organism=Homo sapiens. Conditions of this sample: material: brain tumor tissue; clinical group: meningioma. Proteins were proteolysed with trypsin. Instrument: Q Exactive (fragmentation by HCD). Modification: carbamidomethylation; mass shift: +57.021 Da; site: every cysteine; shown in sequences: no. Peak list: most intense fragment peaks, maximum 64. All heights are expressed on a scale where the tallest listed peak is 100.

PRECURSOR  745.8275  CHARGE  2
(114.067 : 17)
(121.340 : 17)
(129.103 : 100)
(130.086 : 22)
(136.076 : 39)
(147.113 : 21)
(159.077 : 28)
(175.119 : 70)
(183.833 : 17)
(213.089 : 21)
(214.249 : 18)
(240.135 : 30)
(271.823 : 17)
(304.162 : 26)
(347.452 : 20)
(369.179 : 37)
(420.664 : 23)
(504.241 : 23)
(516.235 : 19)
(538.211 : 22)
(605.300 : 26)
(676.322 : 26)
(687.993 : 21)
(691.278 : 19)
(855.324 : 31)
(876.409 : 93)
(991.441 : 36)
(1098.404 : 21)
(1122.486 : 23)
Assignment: [-17.0265]-QKEMDEAATAEER
Confidence: firm, 99%
Modified residues: cyclisation to pyroglutamate on the N-terminus | Elemental formula: C59H95N17O26S | Monoisotopic mass: 1489.6355 Da | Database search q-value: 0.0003 | Protein match: Eukaryotic translation initiation factor 4 gamma 1 (EIF4G1, Q04637) | Taxon: Homo sapiens | Neutral mass: 1489.640 Da | Order not shown by the fragments: Q1-K2, E6-A7, A10-E11
Peak assignments:
175.119 → y(1)
304.162 → y(2)
504.241 → y(4)
605.300 → y(5)
676.322 → y(6)
876.409 → y(8)
991.441 → y(9)
1122.486 → y(10)
240.135 → b(2)
369.179 → b(3)